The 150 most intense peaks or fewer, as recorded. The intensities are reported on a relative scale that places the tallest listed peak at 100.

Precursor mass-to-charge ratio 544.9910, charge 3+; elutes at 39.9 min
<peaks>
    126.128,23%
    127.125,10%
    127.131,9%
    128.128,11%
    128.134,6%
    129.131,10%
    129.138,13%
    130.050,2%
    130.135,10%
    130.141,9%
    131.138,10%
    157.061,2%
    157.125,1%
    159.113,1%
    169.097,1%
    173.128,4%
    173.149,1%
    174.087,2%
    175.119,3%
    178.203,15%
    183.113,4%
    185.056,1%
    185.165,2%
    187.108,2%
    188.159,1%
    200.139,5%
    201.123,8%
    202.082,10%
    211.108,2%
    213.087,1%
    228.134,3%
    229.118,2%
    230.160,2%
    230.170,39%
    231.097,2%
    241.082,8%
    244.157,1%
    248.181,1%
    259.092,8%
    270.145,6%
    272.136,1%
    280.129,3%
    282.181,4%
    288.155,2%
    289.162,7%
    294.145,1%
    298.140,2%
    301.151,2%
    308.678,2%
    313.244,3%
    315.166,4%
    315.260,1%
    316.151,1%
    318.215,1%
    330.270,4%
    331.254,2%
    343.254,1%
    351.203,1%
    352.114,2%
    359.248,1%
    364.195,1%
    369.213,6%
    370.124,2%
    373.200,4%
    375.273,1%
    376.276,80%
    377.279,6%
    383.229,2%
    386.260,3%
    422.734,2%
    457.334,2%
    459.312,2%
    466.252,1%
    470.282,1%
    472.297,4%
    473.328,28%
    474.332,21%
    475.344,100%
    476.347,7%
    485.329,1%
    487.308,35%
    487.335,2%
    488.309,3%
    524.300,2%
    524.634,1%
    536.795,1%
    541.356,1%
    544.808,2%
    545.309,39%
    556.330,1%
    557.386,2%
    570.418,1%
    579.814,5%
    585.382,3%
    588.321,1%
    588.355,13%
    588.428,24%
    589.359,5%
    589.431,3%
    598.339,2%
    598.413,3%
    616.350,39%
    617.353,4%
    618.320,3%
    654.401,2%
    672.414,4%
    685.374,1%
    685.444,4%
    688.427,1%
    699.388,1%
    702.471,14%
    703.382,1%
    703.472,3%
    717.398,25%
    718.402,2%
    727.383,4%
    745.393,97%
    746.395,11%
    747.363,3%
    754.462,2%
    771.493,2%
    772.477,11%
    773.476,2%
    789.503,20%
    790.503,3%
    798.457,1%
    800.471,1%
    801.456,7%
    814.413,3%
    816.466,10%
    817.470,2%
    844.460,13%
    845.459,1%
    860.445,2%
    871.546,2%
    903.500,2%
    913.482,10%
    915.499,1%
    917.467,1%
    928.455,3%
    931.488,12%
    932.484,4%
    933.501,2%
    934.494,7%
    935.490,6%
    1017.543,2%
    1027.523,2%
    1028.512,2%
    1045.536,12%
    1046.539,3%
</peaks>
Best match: K(tmt)EEEVSNLVK(tmt) [high]
Modified residues: a TMT 6/10/11-plex tag on K1 and a TMT 6/10/11-plex tag on K10 | Formula: C66[13C]8H127N15[15N]2O23 | Theoretical neutral mass: 1631.9500 Da | Backbone bonds with an ion: 8 of 9 | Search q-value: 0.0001 | Source protein: Peroxisomal trans-2-enoyl-CoA reductase (Pecr, Q99MZ7) | Location: 83-92 | Organism: Mus musculus | Measured neutral mass: 1631.951 Da
Fragment annotation: 376.276 -> y1, 475.344 -> y2, 588.428 -> y3, 702.471 -> y4, 789.503 -> y5, 487.308 -> b2, 244.157 -> b2++, 616.350 -> b3, 308.678 -> b3++, 745.393 -> b4, 373.200 -> b4++, 844.460 -> b5, 422.734 -> b5++, 931.488 -> b6, 466.252 -> b6++, 1045.536 -> b7, 579.814 -> b8++, 359.248 -> y1-NH3, 457.334 -> y2-H2O, 570.418 -> y3-H2O, 685.444 -> y4-NH3, 771.493 -> y5-H2O, 772.477 -> y5-NH3, 871.546 -> y6-NH3, 470.282 -> b2-NH3, 598.339 -> b3-H2O, 727.383 -> b4-H2O, 364.195 -> b4-H2O++, 913.482 -> b6-H2O, 1027.523 -> b7-H2O, 1028.512 -> b7-NH3, 330.270 -> a1, 459.312 -> a2, 588.355 -> a3, 717.398 -> a4, 816.466 -> a5, 903.500 -> a6, 1017.543 -> a7, 159.113 -> internal-VS-CO, 169.097 -> internal-VS-H2O, 174.087 -> internal-SN-CO, 187.108 -> internal-VS, 200.139 -> internal-NL-CO, 201.123 -> internal-EV-CO, 202.082 -> internal-SN, 211.108 -> internal-EV-H2O, 228.134 -> internal-NL, 229.118 -> internal-EV, 231.097 -> internal-EE-CO, 241.082 -> internal-EE-H2O, 259.092 -> internal-EE, 298.140 -> internal-EVS-H2O, 301.151 -> internal-VSN, 315.166 -> internal-SNL, 316.151 -> internal-EVS, 230.170 -> intact tag, 126.128 -> reporter, 127.125 -> reporter, 127.131 -> reporter, 128.128 -> reporter, 128.134 -> reporter, 129.131 -> reporter, 129.138 -> reporter, 130.135 -> reporter, 130.141 -> reporter, 131.138 -> reporter, 377.279 -> y1 13C, 476.347 -> y2 13C, 488.309 -> b2 13C, 589.359 -> a3 13C, 589.431 -> y3 13C, 617.353 -> b3 13C, 703.472 -> y4 13C, 718.402 -> a4 13C, 746.395 -> b4 13C, 773.476 -> y5-NH3 13C, 790.503 -> y5 13C, 817.470 -> a5 13C, 845.459 -> b5 13C, 932.484 -> b6 13C, 1046.539 -> b7 13C

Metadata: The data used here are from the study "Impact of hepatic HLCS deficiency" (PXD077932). The sample is from Mus musculus. Conditions of this sample: run type: fraction series; material: liver; genotype: Hlcs floxed; time: 24 h fasted; tmt mix: eGFP-injected control and iCre-injected Hlcs liver knockout; fraction: 18. Enzyme: trypsin. Measured on Orbitrap Fusion Lumos (HCD).